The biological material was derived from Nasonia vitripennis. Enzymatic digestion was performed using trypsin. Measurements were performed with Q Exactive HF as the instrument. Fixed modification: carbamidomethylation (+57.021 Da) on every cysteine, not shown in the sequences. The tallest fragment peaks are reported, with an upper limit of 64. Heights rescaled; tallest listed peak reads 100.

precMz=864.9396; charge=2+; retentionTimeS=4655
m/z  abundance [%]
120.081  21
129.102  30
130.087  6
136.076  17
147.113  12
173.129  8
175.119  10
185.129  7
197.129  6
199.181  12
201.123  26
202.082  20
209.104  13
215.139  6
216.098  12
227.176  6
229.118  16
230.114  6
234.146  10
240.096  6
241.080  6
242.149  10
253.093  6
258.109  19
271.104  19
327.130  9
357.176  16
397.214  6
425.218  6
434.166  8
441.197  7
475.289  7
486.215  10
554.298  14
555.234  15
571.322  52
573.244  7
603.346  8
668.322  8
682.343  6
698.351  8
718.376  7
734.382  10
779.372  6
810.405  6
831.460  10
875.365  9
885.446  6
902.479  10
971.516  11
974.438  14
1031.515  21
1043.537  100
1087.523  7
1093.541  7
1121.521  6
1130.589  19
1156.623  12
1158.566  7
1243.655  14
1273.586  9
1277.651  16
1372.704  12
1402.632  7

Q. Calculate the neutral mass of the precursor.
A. 1727.865 Da, calculated as (m/z − 1.00728) × 2.

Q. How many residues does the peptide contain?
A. 15 residues long.

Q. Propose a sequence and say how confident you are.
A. DLQESLPDLDQLQSK [99%]

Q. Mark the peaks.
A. 1043.537 y9; 129.102 y1-H2O; 201.123 a2; 229.118 b2; 357.176 b3; 555.234 b5-H2O; 1243.655 y11; 1372.704 y12; 1156.623 y10; 147.113 y1; 486.215 b4; 831.460 y7; 234.146 y2; 668.322 b6-H2O; 603.346 y5; 573.244 b5; 718.376 y6; 475.289 y4; 441.197 internal PDLD; 682.343 internal PDLDQL; 130.087 y1-NH3

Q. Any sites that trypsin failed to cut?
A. Zero missed sites.

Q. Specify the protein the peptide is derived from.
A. Tetratricopeptide repeat protein 14 homolog (A0A7M7G4F4), residues 677 to 691 (shared; other genes: 6).